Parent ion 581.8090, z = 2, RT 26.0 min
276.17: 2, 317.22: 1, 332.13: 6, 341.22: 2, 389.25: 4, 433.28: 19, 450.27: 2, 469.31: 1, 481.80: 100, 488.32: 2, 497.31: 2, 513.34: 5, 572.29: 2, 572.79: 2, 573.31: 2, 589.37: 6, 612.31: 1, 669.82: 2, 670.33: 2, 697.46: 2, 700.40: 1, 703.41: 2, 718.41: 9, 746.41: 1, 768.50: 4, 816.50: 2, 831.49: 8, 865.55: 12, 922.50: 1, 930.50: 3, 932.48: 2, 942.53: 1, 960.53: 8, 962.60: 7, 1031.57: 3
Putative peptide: MAELETVLTR (99%)
Mods: none
Intensity explained: 22%
Bonds covered: 8 of 9
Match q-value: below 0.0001
Explained peaks: 718.41 is y6, 831.49 is y7, 960.53 is y8, 589.37 is y5, 332.13 is b3, 389.25 is y3, 1031.57 is y9, 488.32 is y4, 276.17 is y2, 942.53 is y8-H2O, 700.40 is y6-H2O
Probable co-eluting peptide: VTPPAAIPVGLK, 2+, precursor 581.86. Ions: 317.22 is y3, 513.34 is y5, 697.46 is y7, 768.50 is y8, 865.55 is y9, 962.60 is y10

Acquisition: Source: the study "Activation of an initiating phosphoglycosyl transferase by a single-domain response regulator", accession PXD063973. The sample is from Myxococcus xanthus DK 1622. The peptides result from digestion with trypsin. Instrument: Orbitrap Exploris 480; fragmentation: HCD.